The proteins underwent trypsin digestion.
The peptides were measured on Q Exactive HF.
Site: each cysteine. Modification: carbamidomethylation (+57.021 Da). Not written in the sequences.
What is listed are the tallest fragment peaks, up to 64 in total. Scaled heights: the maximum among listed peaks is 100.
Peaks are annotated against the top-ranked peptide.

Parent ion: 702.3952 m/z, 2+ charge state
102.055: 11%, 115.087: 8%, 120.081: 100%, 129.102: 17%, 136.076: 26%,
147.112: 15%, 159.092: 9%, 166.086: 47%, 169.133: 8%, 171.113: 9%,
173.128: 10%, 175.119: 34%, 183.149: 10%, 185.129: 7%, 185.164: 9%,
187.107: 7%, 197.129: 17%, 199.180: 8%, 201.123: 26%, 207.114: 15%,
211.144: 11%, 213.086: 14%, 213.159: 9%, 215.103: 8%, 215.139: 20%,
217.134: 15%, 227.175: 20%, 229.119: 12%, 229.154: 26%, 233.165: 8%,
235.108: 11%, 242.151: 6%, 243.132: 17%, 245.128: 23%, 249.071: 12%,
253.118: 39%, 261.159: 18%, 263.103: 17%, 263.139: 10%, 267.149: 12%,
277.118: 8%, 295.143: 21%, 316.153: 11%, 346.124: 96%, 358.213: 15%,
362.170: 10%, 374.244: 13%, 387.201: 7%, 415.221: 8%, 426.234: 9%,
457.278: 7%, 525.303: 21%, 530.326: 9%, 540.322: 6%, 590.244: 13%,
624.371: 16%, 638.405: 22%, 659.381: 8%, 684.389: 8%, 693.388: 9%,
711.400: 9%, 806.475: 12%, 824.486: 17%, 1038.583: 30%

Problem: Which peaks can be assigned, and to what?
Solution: y1 at 166.086; y2 at 253.118; y6 at 693.388; b2 at 197.129; b5 at 525.303; b6 at 624.371; b7 at 711.400; b8 at 824.486; b10 at 1038.583; y2-H2O at 235.108; b8-H2O at 806.475; a2 at 169.133; SLVD internal at 415.221; PTIN internal at 426.234; immonium F at 120.081

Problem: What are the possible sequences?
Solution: VPTINVSLVDLSF [0.99]

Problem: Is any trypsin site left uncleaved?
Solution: Zero missed sites.

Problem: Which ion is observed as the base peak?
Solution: At m/z 120.081 the ion is immonium F, which denotes the immonium ion of phenylalanine.

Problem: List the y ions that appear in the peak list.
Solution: y1, y2 and y6.

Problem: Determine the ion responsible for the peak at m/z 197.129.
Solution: At m/z 197.129: b2, corresponding to the first 2 residues (VP), charge 1+.